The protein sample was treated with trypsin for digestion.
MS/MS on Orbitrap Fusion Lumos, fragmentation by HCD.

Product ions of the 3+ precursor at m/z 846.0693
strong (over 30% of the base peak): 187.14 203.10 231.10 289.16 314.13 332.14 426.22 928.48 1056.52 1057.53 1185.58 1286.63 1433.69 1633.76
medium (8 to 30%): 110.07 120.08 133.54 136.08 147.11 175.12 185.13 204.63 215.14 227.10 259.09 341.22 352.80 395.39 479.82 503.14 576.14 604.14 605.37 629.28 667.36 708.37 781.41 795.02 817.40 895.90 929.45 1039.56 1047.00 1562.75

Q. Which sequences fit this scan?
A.
#1 TETIEESLAEFTEQFNQLHNR: firm, 99%

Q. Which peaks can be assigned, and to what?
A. imm. H (110.07); imm. F (120.08); y1 (175.12); LA internal (185.13); TI-CO internal (187.14); a2 (203.10); TI internal (215.14); b2 (231.10); y2 (289.16); b3-H2O (314.13); b3 (332.14); y3 (426.22); y5 (667.36); y6 (781.41); y13++ (817.40); y7 (928.48); y8 (1056.52); y8 isotope (1057.53); y9 (1185.58); y10 (1286.63); y11 (1433.69); y12 (1562.75); y13 (1633.76)

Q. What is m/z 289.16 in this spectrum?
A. The peak at m/z 289.16 belongs to y2, i.e. the last 2 residues (NR), charge 1+.

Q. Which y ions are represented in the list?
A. y1, y2, y3, y5, y6, y7, y8, y9, y10, y11, y12 and y13.

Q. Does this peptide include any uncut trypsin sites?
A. No site was missed.